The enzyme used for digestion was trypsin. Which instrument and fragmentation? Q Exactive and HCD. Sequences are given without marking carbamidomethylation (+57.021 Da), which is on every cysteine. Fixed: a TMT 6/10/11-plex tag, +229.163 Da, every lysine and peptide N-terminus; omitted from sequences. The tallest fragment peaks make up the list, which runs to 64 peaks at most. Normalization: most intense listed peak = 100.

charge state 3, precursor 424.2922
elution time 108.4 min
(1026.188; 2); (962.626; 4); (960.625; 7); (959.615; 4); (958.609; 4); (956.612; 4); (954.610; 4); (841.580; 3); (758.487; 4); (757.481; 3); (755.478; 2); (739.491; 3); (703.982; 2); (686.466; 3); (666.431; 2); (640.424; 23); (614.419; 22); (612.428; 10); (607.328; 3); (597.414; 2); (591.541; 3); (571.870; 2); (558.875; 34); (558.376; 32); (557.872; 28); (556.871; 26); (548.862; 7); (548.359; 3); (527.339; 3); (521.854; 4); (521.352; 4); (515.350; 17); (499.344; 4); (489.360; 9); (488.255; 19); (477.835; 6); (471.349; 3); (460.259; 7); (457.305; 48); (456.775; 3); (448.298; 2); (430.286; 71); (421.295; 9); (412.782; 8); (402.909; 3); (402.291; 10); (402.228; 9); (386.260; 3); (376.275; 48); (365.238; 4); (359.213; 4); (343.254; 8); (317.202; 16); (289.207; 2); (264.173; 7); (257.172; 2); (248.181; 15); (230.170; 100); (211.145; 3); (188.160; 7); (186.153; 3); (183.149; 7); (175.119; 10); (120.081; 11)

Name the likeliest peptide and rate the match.
SLPLVRK [confident]

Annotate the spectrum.
230.170 [intact tag] | 289.207 [a1] | 317.202 [b1] | 376.275 [y1] | 402.291 [a2] | 412.782 [y5-NH3++] | 421.295 [y5++] | 430.286 [b2] | 448.298 [b6++] | 477.835 [y6++] | 499.344 [a3] | 515.350 [y2-NH3] | 527.339 [b3] | 612.428 [a4] | 614.419 [y3-NH3] | 640.424 [b4] | 739.491 [b5] | 841.580 [y5]

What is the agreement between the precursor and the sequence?
The mass error is +0.7 ppm, as the calculated m/z is 424.2919.

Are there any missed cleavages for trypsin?
1 left uncut: after R6.